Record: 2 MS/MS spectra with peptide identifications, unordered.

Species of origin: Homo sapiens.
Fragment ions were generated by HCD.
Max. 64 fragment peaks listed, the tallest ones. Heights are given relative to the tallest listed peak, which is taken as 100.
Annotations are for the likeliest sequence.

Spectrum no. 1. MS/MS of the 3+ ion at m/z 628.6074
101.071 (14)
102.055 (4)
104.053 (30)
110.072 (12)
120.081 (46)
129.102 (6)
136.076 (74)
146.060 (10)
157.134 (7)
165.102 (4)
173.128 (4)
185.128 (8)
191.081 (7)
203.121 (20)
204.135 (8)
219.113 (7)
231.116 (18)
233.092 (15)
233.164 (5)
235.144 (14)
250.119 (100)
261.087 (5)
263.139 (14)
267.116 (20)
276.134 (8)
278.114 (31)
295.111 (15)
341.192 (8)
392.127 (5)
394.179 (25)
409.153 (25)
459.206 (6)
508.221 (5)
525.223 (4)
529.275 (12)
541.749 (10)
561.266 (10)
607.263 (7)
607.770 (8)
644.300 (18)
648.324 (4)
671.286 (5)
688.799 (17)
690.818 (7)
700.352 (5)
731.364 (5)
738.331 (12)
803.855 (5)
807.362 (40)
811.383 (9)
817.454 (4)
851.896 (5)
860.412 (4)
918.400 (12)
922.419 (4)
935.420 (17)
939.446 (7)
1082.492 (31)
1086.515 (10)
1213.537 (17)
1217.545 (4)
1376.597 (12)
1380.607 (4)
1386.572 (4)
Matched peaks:
a2	250.12
Imm-Y	136.08
Imm-F	120.08
y7	807.36
y9	1082.49
b2	278.11
Imm-M	104.05
internal-YMV	394.18
b3	409.15
internal-YM-CO	267.12
internal-MV-CO	203.12
internal-MV	231.12
y6	644.30
y10	1213.54
y8	935.42
y11++	688.80
internal-YM	295.11
Imm-Q	101.07
internal-VY-CO	235.14
internal-VY	263.14
y5	529.28
Imm-H	110.07
y8-NH3	918.40
y11	1376.60
y12++	738.33
y9++	541.75
y10++ M+1	607.77
y2	204.14
internal-FQ	276.13
y3	341.19
y10++	607.26
y8-H2O++	459.21
y1-H2O	129.10
b4	508.22
y13++	803.86
b2-NH3	261.09
b5	671.29
b3-NH3	392.13
internal-MVYM	525.22
Match: NYMVYMFQYDSTHGK [0.99]
PTMs: none
Elemental formula: C85H118N20O25S2

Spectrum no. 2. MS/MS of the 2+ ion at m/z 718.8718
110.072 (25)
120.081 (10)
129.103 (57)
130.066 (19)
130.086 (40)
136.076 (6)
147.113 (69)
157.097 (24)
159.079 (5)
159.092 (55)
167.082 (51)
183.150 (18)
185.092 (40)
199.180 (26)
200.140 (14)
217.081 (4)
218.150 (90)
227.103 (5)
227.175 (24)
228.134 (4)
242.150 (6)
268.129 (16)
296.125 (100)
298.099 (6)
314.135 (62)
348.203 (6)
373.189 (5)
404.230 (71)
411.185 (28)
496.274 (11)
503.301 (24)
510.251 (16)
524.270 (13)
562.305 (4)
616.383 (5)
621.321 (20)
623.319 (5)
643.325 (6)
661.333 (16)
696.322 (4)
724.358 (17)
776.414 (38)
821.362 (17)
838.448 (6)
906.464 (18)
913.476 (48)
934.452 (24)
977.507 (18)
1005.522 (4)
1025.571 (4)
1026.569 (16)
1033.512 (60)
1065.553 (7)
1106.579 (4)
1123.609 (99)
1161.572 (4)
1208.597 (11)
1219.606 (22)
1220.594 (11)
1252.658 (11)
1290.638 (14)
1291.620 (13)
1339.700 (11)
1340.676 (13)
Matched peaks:
b3-H2O	296.13
y9	1123.61
y2	218.15
y3	404.23
y1	147.11
b3	314.14
b9	1033.51
y1-H2O	129.10
Imm-W	159.09
b2-H2O	167.08
y7	913.48
y1-NH3	130.09
b2	185.09
y6	776.41
b4	411.19
Imm-H	110.07
y4	503.30
b8	934.45
a2	157.10
b10	1219.61
internal-PIHC[Carbamidomethyl]I	621.32
b7	821.36
internal-HC[Carbamidomethyl]IV	510.25
y8	1026.57
b6	661.33
y2-H2O	200.14
b11	1290.64
b5	524.27
y10	1252.66
a5	496.27
y11	1339.70
internal-PIH	348.20
internal-HC[Carbamidomethyl]	298.10
b6-H2O	643.33
y5	616.38
internal-C[Carbamidomethyl]IV	373.19
internal-EP	227.10
a9	1005.52
y9++	562.31
internal-SE	217.08
y9-NH3	1106.58
Match: PSEPIHC[Carbamidomethyl]IVWAK [0.99]
PTMs: carbamidomethylation on C7
Elemental formula: C66H101N17O17S